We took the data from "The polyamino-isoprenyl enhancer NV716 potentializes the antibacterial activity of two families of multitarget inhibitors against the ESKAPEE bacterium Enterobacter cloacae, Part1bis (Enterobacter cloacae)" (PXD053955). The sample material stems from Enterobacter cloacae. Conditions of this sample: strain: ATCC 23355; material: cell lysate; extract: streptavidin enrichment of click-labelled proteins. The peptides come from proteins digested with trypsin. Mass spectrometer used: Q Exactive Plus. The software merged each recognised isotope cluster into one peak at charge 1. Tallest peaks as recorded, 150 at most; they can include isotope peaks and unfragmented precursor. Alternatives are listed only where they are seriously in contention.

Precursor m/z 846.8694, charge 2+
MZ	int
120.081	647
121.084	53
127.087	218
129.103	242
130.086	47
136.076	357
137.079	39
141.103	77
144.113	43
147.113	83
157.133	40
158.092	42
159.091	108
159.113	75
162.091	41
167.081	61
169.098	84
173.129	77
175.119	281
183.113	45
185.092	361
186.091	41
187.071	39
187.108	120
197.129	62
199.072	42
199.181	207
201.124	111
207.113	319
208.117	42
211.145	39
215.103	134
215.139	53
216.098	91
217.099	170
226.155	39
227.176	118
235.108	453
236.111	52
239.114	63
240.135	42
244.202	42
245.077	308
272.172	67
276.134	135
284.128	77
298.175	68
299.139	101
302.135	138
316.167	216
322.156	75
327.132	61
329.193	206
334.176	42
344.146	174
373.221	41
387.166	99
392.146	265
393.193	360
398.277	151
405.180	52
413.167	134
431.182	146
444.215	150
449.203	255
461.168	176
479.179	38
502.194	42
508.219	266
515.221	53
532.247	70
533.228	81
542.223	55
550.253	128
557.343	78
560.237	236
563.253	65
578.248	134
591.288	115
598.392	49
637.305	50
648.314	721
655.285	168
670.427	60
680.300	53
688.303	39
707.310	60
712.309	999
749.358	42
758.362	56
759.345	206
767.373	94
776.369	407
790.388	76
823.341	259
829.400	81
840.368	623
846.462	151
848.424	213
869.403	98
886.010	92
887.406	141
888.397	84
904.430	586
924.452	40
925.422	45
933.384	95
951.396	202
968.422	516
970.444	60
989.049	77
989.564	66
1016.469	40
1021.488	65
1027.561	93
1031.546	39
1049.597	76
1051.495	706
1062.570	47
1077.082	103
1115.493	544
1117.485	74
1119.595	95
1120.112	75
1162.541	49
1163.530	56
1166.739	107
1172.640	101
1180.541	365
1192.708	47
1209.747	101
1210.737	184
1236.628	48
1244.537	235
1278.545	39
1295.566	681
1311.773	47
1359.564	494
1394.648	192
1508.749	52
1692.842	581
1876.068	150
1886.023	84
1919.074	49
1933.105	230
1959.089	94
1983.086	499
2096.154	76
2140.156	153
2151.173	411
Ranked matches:
1. FSVDEFQQGFDAM(ox)R (prob. 0.99)
Error: -0.4 ppm | Bond coverage: 12 of 13 | Protein: L-threonine 3-dehydrogenase (tdh, A0A7H8UAR2) | Residues whose order the peaks leave open: F1-S2
Fragment matches: imm(F) (120.081) | imm(F) isotope (121.084) | y1-NH3 (158.092) | y1 (175.119) | a2 (207.113) | a2 isotope (208.117) | b2-H2O (217.099) | b2 (235.108) | b2 isotope (236.111) | SVD internal (302.135) | b3-H2O (316.167) | y2 (322.156) | y3-CH4SO (329.193) | b3 (334.176) | VDE internal (344.146) | EFQ-H2O internal (387.166) | DEF internal (392.146) | y3 (393.193) | EFQ internal (405.180) | b4 (449.203) | y4 (508.219) | a5 (550.253) | b5-H2O (560.237) | b5 (578.248) | y5-CH4SO (591.288) | y6-CH4SO (648.314) | y5 (655.285) | b6-H2O (707.310) | y6 (712.309) | y7-CH4SO (776.369) | y7-NH3 (823.341) | y7 (840.368) | y8-CH4SO (904.430) | y8-NH3 (951.396) | y8 (968.422) | y9-CH4SO (1051.495) | y9 (1115.493) | y10-CH4SO (1180.541) | y10 (1244.537) | y11-CH4SO (1295.566) | y11 (1359.564)